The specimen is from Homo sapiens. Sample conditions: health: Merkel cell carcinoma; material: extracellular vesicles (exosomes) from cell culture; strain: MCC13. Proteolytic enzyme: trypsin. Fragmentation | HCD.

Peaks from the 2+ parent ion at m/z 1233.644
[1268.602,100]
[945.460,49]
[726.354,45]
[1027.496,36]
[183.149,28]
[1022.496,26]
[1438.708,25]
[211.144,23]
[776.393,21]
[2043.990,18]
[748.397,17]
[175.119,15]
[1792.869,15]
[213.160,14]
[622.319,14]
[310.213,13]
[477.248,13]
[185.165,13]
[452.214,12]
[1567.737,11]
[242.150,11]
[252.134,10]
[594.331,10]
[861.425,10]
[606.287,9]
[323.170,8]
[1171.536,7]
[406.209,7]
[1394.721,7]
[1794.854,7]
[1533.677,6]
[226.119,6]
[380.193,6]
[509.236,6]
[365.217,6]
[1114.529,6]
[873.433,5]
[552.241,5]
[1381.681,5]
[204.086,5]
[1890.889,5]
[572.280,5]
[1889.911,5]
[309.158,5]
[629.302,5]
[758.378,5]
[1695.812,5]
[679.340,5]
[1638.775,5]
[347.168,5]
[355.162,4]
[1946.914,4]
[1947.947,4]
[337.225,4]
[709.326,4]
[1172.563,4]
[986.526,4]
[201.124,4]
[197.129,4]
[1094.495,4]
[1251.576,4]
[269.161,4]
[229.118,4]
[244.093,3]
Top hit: IVPLPGPPGAEGLPGSPGFPGPQGDR
Confidence in the match: firm, 99%
Runners-up: -
Share of listed intensity explained: 76%
Ions assigned:
y1+	175.119
internal-PL-CO	183.149
a2+	185.165
internal-VP	197.129
internal-PL	211.144
b2+	213.160
internal-PQ	226.119
internal-PGP	252.134
internal-GPPG	309.158
b3+	310.213
internal-PPGA	323.170
y3+	347.168
internal-PGAE	355.162
internal-PLPG	365.217
internal-PGPQ	380.193
internal-PGPPG	406.209
internal-PPGAE	452.214
internal-PGPPGA	477.248
internal-PPGAEG	509.236
internal-PGPQGD	552.241
y5+	572.280
y6+	629.302
y7-NH3+	709.326
y7+	726.354
y20++	945.460
y22++	1022.496
y10+	1027.496
y11+	1114.529
y13-NH3+	1251.576
y13+	1268.602
y14+	1381.681
y15+	1438.708
y16+	1567.737
y17+	1638.775
y18+	1695.812
y19+	1792.869
y20+	1889.911
y22+	2043.990